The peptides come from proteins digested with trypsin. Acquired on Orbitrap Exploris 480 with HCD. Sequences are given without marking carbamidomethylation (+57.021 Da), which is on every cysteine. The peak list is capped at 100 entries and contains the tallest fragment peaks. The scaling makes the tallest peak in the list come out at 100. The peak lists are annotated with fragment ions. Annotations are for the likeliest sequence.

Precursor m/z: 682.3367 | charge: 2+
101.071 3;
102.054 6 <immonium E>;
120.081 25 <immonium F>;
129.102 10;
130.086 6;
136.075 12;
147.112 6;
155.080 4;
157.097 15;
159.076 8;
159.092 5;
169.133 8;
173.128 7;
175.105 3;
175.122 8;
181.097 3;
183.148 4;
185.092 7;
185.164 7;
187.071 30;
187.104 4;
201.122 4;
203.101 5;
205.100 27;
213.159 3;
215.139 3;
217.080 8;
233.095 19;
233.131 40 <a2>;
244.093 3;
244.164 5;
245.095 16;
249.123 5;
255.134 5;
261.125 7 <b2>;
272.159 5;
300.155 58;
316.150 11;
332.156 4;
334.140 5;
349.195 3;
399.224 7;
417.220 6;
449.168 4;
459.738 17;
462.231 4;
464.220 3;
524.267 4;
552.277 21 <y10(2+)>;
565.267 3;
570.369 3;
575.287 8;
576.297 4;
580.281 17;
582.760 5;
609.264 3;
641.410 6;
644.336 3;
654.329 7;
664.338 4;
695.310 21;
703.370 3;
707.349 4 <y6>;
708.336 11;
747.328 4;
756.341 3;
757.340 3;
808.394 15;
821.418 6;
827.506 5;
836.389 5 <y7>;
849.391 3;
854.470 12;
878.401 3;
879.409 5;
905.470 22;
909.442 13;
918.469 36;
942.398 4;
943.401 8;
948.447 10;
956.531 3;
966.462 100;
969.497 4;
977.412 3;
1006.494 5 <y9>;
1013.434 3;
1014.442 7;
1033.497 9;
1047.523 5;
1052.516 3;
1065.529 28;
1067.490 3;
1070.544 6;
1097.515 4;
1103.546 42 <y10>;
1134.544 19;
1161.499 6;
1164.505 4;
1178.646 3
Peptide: M(ox)IPGLENAEFAR (90%)
Modified residues: oxidation on M1; Elemental formula: C59H94N16O19S; Mass error: -1.0 ppm; Backbone bonds with an ion: 4 of 11; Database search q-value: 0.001
Likely co-fragmented peptide: DALVGTLDYGGQR [z=2] - 187.07 is b2 | 300.16 is b3 | 399.22 is b4 | 417.22 is y4 | 580.28 is y5 | 695.31 is y6 | 808.39 is y7 | 909.44 is y8 | 966.46 is y9 | 1065.53 is y10